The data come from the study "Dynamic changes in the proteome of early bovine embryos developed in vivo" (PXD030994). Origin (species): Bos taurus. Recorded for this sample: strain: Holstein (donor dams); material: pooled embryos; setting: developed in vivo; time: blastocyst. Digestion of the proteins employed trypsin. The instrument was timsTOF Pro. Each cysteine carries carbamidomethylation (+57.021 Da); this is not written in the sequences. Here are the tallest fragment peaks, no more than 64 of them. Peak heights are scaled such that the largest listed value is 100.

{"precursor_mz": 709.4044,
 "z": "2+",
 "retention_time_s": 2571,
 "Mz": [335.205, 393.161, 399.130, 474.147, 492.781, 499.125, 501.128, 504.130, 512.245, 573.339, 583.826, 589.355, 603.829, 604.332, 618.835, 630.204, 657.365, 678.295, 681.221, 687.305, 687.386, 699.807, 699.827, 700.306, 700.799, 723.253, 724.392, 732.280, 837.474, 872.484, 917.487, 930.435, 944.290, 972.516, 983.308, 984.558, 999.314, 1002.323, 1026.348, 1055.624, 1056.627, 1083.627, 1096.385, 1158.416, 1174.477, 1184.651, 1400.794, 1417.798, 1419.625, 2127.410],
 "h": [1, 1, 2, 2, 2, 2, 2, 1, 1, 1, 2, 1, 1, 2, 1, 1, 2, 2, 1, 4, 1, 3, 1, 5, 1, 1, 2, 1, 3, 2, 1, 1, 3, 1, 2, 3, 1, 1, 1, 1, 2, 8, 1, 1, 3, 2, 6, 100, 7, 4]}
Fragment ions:
b6	724.392
b7 +L	837.474
b8 +F	984.558
b8++	492.781
b9 +V	1083.627
b10 +T	1184.651
b10-H2O++	583.826
a9	1055.624
p	1417.798
First choice: LVPREELFVTSK (0.90)
PTMs: none; Elemental formula: C65H108N16O19; Calculated monoisotopic mass: 1416.7977 Da; Precursor error: -2.4 ppm; Cleavages seen: 5 of 11; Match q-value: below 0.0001; From protein: Aldo-keto reductase family 1 member A1 (AKR1A1, Q3ZCJ2); Residues: 69-80; Taxon: Bos taurus